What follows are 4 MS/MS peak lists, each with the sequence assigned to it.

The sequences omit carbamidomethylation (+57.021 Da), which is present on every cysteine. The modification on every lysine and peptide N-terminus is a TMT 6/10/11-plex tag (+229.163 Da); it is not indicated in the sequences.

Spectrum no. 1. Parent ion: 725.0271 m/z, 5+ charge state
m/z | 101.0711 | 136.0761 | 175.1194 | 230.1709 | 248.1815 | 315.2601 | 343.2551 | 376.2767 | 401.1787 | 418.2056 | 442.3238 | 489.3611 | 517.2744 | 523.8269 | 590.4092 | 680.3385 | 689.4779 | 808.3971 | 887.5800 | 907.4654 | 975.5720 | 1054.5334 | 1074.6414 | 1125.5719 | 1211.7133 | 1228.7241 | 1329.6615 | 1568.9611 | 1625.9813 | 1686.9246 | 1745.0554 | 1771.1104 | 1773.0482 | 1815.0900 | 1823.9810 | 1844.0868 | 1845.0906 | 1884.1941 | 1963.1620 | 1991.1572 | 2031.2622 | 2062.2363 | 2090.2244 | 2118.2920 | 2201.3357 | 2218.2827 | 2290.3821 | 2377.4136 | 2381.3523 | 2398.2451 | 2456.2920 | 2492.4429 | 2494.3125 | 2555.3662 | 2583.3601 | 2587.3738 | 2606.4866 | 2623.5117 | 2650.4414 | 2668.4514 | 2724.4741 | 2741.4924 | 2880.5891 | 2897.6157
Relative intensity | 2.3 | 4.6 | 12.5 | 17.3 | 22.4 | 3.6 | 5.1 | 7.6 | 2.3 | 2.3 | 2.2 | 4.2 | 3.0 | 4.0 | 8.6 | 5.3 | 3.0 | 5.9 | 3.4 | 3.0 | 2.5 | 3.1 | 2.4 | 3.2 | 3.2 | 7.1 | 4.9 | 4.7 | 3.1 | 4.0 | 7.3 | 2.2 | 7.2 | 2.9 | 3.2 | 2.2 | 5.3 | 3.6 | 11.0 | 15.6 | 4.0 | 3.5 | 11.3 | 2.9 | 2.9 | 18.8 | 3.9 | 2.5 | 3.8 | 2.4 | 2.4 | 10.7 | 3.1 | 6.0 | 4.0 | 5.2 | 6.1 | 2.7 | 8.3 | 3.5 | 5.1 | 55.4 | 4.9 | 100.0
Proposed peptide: NTVVPTKKSQIFSTASDNQPTVTIK (high, 90%)
Modified residues: only the fixed ones | Molecular formula: C150[13C]16H278N36[15N]4O48 | Monoisotopic mass: 3620.0960 Da | Precursor mass error: +0.8 ppm | Cleavages seen: 13 of 24 | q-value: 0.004 | Protein match: Endoplasmic reticulum chaperone BiP (HSPA5, P11021)
Assigned peaks:
376.2767	y1
489.3611	y2
590.4092	y3
689.4779	y4
887.5800	y6
1771.1104	b10
1884.1941	b11
2031.2622	b12
2118.2920	b13
2290.3821	b15
2377.4136	b16
2492.4429	b17
2606.4866	b18
2201.3357	b14-H2O
101.0711	Imm-Q
230.1709	intact tag

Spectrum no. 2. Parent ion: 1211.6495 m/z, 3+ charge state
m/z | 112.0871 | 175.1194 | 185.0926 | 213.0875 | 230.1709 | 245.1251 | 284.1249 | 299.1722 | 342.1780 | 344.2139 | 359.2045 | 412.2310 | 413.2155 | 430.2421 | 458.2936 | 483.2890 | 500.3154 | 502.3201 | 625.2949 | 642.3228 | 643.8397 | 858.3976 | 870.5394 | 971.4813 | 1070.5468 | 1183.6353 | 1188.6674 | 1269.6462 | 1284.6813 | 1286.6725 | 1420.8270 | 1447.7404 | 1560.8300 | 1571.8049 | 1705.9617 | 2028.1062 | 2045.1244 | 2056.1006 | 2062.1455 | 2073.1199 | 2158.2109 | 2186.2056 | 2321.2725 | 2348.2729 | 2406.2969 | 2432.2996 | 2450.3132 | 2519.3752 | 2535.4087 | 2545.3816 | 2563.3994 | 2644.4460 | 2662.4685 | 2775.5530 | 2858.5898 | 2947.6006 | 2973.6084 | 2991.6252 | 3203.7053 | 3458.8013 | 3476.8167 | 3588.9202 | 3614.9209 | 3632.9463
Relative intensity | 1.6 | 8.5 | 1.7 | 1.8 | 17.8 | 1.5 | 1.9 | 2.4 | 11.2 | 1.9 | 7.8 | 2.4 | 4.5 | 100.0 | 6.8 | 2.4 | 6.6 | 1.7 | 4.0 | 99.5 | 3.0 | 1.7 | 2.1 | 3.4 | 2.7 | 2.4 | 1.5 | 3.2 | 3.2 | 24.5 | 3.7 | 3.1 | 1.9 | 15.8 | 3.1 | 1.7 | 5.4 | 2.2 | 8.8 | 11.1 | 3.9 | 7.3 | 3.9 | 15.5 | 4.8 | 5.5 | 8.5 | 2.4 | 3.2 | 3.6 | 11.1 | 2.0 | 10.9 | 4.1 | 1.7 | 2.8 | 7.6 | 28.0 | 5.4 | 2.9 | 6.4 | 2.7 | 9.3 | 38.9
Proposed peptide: NRPTSISWDGLDSGKLYTLVLTDPDAPSR (very high, 99%)
Modified residues: only the fixed ones | Molecular formula: C155[13C]8H260N40[15N]2O51 | Monoisotopic mass: 3631.9252 Da | Precursor mass error: +0.4 ppm | Cleavages seen: 15 of 28 | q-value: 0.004 | Protein match: Phosphatidylethanolamine-binding protein 1 (PEBP1, P30086)
Assigned peaks:
175.1194	y1
359.2045	y3
430.2421	y4
642.3228	y6
858.3976	y8
971.4813	y9
1070.5468	y10
1183.6353	y11
1284.6813	y12
1447.7404	y13
1560.8300	y14
2062.1455	y17
344.2139	b1
500.3154	b2
1286.6725	b9
643.8397	b9²⁺
1571.8049	b12
2073.1199	b15
2186.2056	b16
2450.3132	b18
2563.3994	b19
2662.4685	b20
2775.5530	b21
2991.6252	b23
3203.7053	b25
3458.8013	b28
245.1251	y2-NH3
342.1780	y3-NH3
412.2310	y4-H2O
413.2155	y4-NH3
625.2949	y6-NH3
2045.1244	y17-NH3
483.2890	b2-NH3
1269.6462	b9-NH3
2056.1006	b15-NH3
2432.2996	b18-H2O
2545.3816	b19-H2O
2644.4460	b20-H2O
2858.5898	b22-H2O
2973.6084	b23-H2O
2158.2109	a16
2535.4087	a19
3632.9463	prec
185.0926	PS internal
213.0875	DP internal
284.1249	PDA internal
502.3201	SGK internal
112.0871	Imm-R-NH3
230.1709	intact tag

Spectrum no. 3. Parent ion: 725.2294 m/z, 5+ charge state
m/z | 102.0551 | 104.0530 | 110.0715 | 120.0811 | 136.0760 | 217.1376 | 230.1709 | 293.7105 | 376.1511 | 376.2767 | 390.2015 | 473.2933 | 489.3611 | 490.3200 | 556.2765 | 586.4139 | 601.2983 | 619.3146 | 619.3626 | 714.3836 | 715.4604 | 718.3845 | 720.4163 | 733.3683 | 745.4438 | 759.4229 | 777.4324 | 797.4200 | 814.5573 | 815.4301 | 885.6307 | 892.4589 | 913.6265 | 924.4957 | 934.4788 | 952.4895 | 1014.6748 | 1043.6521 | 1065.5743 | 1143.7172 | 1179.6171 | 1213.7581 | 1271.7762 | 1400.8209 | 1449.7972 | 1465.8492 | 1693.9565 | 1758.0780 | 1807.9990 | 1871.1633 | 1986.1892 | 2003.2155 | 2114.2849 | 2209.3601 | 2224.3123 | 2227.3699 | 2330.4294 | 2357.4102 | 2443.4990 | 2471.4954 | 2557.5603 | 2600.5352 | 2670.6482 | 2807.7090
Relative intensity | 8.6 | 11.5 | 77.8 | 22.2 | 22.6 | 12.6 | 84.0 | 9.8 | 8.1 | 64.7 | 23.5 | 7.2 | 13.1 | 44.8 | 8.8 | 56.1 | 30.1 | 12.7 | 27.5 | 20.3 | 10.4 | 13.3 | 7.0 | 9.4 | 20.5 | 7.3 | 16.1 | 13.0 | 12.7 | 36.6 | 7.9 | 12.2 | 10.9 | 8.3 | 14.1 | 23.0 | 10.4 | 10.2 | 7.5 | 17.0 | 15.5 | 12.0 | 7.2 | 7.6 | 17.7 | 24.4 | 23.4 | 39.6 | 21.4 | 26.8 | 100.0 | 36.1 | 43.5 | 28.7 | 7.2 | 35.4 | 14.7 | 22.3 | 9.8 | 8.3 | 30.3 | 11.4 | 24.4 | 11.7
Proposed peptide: CPNLTHLNLSGNKIKDLSTIEPLK (very high, 99%)
Modified residues: only the fixed ones | Molecular formula: C150[13C]16H281N37[15N]4O45S | Monoisotopic mass: 3621.1099 Da | Precursor mass error: +0.2 ppm | Cleavages seen: 12 of 23 | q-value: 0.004 | Protein match: Acidic leucine-rich nuclear phosphoprotein 32 family member A (ANP32A, P39687)
Assigned peaks:
376.2767	y1
489.3611	y2
586.4139	y3
293.7105	y3²⁺
715.4604	y4
2330.4294	y15
2443.4990	y16
2557.5603	y17
2670.6482	y18
2807.7090	y19
390.2015	b1
601.2983	b3
714.3836	b4
815.4301	b5
952.4895	b6
1065.5743	b7
1179.6171	b8
1213.7581	y16-NH3²⁺
797.4200	b5-H2O
934.4788	b6-H2O
924.4957	a6
102.0551	Imm-E
110.0715	Imm-H
230.1709	intact tag

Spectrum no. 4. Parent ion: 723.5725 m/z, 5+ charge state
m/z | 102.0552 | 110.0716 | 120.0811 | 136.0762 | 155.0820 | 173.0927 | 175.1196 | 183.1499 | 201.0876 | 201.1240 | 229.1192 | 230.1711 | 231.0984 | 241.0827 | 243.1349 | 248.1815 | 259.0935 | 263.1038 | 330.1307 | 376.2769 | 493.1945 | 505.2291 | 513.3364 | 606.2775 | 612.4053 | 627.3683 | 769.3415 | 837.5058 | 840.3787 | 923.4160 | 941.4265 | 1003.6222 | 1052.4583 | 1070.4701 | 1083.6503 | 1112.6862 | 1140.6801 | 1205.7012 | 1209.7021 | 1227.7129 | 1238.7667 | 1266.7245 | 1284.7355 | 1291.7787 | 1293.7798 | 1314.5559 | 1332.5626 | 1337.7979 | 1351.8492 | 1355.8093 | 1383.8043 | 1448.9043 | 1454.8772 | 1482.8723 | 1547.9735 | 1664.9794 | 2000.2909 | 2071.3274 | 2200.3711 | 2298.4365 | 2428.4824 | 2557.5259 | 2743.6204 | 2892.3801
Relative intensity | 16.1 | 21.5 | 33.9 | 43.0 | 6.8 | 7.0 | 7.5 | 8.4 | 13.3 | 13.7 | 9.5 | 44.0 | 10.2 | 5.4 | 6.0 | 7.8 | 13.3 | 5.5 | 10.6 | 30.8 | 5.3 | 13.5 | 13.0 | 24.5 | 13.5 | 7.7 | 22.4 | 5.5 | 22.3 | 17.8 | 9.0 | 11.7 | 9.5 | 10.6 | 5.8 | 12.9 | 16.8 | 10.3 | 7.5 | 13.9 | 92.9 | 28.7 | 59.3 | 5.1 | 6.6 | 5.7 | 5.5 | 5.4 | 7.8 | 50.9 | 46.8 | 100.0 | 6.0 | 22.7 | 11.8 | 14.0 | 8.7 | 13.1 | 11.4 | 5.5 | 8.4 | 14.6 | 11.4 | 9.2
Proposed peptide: CDTYATEFDLEAEEYVPLPKGDVHK (very high, 99%)
Modified residues: only the fixed ones | Molecular formula: C154[13C]12H252N33[15N]3O51S | Monoisotopic mass: 3612.8267 Da | Precursor mass error: -0.1 ppm | Cleavages seen: 14 of 24 | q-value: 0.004 | Protein match: RuvB-like 1 (RUVBL1, Q9Y265)
Assigned peaks:
376.2769	y1
513.3364	y2
612.4053	y3
1238.7667	y7
1351.8492	y8
1448.9043	y9
1547.9735	y10
505.2291	b2
606.2775	b3
769.3415	b4
840.3787	b5
941.4265	b6
1070.4701	b7
1332.5626	b9
923.4160	b6-H2O
1052.4583	b7-H2O
1314.5559	b9-H2O
155.0820	AT-H2O internal
173.0927	AT internal
201.0876	EA internal
201.1240	DL-CO internal
229.1192	DL internal
231.0984	TE internal
241.0827	EE-H2O internal
243.1349	LE internal
259.0935	EE internal
263.1038	FD internal
330.1307	EAE internal
493.1945	TEFD internal
627.3683	PKGD internal
837.5058	PLPKGD internal
102.0552	Imm-E
110.0716	Imm-H
120.0811	Imm-F
136.0762	Imm-Y
230.1711	intact tag

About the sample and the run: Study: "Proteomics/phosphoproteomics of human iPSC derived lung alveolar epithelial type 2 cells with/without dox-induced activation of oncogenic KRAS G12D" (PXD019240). The sample under study is from Homo sapiens. Protein cleavage by trypsin. The data come from Q Exactive HF-X. The software merged each recognised isotope cluster into one peak at charge 1.